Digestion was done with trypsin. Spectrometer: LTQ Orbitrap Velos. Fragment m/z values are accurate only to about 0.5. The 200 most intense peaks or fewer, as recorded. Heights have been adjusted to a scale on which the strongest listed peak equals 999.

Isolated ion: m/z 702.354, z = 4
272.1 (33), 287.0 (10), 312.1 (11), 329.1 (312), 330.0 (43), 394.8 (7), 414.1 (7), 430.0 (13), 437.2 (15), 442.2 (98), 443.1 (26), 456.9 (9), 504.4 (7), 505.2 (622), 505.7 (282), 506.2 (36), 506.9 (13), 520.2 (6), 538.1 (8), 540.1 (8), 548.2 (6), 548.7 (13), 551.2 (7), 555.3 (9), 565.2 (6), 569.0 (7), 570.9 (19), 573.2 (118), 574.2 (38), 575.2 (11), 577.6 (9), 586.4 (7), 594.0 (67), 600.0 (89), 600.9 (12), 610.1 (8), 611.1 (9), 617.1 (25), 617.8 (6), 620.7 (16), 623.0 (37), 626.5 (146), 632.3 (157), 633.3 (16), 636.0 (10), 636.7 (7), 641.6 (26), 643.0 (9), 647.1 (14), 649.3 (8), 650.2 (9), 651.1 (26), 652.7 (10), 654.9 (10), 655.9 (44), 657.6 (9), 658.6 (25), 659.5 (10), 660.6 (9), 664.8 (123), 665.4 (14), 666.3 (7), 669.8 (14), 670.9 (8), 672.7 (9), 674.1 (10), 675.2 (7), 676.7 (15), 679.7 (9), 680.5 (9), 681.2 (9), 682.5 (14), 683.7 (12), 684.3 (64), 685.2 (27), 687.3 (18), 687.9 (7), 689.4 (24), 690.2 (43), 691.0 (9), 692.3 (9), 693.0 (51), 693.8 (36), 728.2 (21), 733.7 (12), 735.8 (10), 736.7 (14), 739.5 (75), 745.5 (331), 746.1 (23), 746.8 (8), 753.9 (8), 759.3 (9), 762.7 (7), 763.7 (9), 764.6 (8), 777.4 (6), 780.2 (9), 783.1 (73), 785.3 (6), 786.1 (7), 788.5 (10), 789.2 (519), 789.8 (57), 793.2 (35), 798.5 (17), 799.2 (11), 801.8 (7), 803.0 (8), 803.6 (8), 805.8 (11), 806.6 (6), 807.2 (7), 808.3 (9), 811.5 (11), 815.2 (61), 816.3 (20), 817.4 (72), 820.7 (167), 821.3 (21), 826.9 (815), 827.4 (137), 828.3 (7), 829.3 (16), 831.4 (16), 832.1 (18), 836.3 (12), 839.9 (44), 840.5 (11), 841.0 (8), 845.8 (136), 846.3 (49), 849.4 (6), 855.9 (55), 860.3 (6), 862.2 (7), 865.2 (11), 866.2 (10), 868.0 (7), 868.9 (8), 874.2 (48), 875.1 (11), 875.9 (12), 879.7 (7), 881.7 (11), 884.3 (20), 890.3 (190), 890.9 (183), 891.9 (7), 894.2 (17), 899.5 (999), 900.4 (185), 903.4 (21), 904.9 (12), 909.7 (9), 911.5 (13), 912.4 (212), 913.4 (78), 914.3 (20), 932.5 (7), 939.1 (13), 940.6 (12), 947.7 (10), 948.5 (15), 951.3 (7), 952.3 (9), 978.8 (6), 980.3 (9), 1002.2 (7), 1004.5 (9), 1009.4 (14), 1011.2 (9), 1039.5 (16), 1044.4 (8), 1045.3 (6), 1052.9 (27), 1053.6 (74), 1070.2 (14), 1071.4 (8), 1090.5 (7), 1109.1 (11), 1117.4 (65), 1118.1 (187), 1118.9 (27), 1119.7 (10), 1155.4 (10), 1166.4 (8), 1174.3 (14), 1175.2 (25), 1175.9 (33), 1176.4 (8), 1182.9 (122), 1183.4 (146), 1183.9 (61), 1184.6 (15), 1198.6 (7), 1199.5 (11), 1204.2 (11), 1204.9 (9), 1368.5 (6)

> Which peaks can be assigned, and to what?
272.1 = y2 +PR, 329.1 = y3 +G, 442.2 = y4 +L, 573.2 = y5 +M, 815.2 = y7 +LE, 912.4 = y8 +P, 505.2 = y9^2 +P, 826.9 = y15^2, 884.3 = y16^2 +D, 728.2 = b7, 855.9 = b16^2, 899.5 = b17^2 +S, 632.3 = b18^3 +P, 664.8 = b19^3 +P, 1052.9 = b20^2 +L, 1117.4 = b21^2 +E, 745.5 = b21^3, 1183.4 = b22^2 +M, 789.2 = b22^3, 845.8 = b24^3 +LG, 684.3 = y6-H2O, 890.3 = b17-H2O^2, 600.0 = b6 or b17^3, 443.1 = y4+i, 574.2 = y5+i, 816.3 = y7+i, 913.4 = y8+i

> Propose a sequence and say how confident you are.
ADQDGLKPTIDKPSEDSPPLEMLGPR
Match confidence: 0.99

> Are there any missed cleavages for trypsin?
None.

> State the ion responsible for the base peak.
The ion b17^2 gives the peak at m/z 899.5; it corresponds to the first 17 residues (ADQDGLKPTIDKPSEDS), charge 2+.

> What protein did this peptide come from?
Inter-alpha-trypsin inhibitor heavy chain H1 (ITIH1, P19827), residues 615 to 640.